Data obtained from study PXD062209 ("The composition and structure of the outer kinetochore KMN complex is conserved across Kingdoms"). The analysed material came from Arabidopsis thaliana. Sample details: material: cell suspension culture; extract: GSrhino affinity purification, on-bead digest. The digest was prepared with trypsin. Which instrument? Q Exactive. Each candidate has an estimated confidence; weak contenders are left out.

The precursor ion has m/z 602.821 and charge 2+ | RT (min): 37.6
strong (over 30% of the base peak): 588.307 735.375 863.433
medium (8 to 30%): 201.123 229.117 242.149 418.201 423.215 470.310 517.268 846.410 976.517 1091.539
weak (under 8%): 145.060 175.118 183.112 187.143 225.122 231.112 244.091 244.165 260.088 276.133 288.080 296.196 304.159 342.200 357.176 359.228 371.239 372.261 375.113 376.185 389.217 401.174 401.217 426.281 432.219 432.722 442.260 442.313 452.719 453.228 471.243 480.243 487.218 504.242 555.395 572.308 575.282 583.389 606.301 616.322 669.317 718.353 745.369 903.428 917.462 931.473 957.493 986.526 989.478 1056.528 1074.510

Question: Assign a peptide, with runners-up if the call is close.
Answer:
1) LDIQFAVNER: very high

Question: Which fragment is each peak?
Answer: 735.375 -> y6 | 863.433 -> y7 | 588.307 -> y5 | 517.268 -> y4 | 846.410 -> y7-NH3 | 229.117 -> b2 | 1091.539 -> y9 | 976.517 -> y8 | 201.123 -> a2 | 423.215 -> y7-H2O++ | 418.201 -> y3 | 242.149 -> int. IQ | 342.200 -> b3 | 175.118 -> y1 | 357.176 -> int. DIQ | 401.174 -> y3-NH3 | 1074.510 -> y9-NH3 | 504.242 -> int. DIQF | 276.133 -> int. QF | 453.228 -> b4-NH3 | 304.159 -> y2 | 718.353 -> y6-NH3 | 389.217 -> int. IQF | 432.219 -> y7++ | 244.091 -> int. NE | 480.243 -> y8-NH3++